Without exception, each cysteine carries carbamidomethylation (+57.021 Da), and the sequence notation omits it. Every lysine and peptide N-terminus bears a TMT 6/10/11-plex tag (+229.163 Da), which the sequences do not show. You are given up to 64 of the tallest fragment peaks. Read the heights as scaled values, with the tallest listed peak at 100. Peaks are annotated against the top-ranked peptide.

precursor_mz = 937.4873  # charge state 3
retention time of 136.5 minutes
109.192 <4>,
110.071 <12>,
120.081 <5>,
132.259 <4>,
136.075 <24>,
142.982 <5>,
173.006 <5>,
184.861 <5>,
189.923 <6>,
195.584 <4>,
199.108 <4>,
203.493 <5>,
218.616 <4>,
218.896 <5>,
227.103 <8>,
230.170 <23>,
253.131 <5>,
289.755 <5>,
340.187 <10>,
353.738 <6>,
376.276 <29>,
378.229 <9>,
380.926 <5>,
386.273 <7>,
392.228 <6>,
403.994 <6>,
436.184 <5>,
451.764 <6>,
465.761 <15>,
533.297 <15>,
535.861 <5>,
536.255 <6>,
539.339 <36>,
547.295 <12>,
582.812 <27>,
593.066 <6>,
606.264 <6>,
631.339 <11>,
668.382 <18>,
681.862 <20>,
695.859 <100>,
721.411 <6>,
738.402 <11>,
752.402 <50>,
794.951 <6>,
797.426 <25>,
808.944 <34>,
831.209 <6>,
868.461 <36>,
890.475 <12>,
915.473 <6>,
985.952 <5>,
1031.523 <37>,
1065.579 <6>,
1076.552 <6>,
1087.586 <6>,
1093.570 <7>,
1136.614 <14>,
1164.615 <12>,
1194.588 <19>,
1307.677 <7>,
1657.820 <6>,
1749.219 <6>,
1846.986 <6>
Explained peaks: y1+ 376.276, y2+ 539.339, y3+ 668.382, y4+ 797.426, y5+ 868.461, y6+ 1031.523, y7+ 1194.588, y8+ 1307.677, b1+ 386.273, b4++ 392.228, b5++ 465.761, b6+ 1093.570, b6++ 547.295, b7+ 1164.615, b7++ 582.812, b8++ 631.339, b9++ 695.859, b10++ 752.402, b11++ 808.944, b12++ 890.475, b6-NH3+ 1076.552, a6+ 1065.579, a7+ 1136.614, internal PE-CO 199.108, internal PE 227.103, internal PEL 340.187, imm H 110.071, imm F 120.081, imm Y 136.075, whole tag 230.170
Best candidate: RHPYFYAPELLYYAEEYK
Estimated confidence: firm, 99%
Calculated mass: 2809.4521 Da
Mass error: -4.3 ppm
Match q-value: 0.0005

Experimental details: Sample origin: Felis catus. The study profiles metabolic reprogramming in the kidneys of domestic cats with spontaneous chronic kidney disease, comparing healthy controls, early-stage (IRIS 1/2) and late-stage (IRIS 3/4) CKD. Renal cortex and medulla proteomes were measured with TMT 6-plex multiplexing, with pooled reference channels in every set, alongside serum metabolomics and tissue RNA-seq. Experimental condition: material: kidney medulla. Digestion was done with trypsin. Data acquired on Orbitrap Fusion Lumos.